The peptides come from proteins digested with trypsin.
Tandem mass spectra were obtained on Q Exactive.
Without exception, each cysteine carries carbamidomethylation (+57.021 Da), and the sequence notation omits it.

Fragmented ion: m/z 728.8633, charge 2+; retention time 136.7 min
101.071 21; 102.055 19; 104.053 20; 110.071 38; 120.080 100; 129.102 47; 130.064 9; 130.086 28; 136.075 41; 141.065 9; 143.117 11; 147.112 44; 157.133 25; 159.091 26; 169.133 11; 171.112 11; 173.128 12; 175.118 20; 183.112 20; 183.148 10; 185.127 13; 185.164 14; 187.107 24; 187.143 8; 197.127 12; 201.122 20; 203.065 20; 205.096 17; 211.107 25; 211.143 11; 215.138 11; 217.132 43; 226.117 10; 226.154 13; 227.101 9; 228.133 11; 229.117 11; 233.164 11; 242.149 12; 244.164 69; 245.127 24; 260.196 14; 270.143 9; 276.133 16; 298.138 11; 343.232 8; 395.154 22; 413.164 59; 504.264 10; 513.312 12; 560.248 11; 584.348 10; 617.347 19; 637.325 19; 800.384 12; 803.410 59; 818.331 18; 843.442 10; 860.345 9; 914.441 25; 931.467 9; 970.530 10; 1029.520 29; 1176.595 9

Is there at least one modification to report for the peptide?
Yep: cyclisation to pyroglutamate on the N-terminus.

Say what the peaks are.
147.112 → y1 +K
260.196 → y2 +L
504.264 → y4 +DE
617.347 → y5 +L
803.410 → y7 +GE
931.467 → y8 +Q
211.107 → b2 +[Gln->pyro-Glu]-QV
298.138 → b3 +S
413.164 → b4 +D
129.102 → y1-H2O
130.086 → y1-NH3
914.441 → y8-NH3
395.154 → b4-H2O
183.112 → a2
270.143 → a3
101.071 → immonium Q
102.055 → immonium E

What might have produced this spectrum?
[Gln->pyro-Glu]-QVSDLQGELDELK
Conf.: 0.99
Not ruled out: none

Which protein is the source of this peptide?
Kinectin 1 (KTN1, A0A671USX8), residues 914 to 926.

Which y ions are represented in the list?
y1, y2, y4, y5, y7 and y8.

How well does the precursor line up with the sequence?
The deviation from the calculated m/z of 728.8619 is +1.9 ppm.